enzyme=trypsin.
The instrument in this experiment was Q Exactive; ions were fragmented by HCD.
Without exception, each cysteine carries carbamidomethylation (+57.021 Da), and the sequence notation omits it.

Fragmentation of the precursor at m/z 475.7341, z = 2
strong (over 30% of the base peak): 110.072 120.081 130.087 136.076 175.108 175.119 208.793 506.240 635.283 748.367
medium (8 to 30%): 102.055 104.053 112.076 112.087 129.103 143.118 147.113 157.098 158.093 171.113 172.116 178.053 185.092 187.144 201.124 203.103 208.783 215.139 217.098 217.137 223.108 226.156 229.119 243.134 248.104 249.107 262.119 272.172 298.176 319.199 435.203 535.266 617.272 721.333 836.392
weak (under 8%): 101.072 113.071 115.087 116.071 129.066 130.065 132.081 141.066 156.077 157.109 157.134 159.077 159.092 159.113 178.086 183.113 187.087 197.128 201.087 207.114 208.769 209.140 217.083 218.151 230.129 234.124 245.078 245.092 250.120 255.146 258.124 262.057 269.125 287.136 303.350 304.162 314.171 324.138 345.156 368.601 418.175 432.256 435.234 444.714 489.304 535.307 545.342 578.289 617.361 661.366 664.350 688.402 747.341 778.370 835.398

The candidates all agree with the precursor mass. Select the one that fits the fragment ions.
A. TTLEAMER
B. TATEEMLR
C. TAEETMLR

It is A, TTLEAMER.

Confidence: 0.99
Assignments: y5 635.28 | y6 748.37 | y1 175.12 | y4 506.24 | a2 175.11 | b2 203.10 | b2-18 185.09 | immonium M 104.05 | y1-17 158.09 | y3 435.20 | y5-18 617.27 | immonium R-17 112.09 | b3-18 298.18 | immonium E 102.06 | y3-17 418.18 | y2-17 287.14 | y1-18 157.11 | y2 304.16 | int LEA 314.17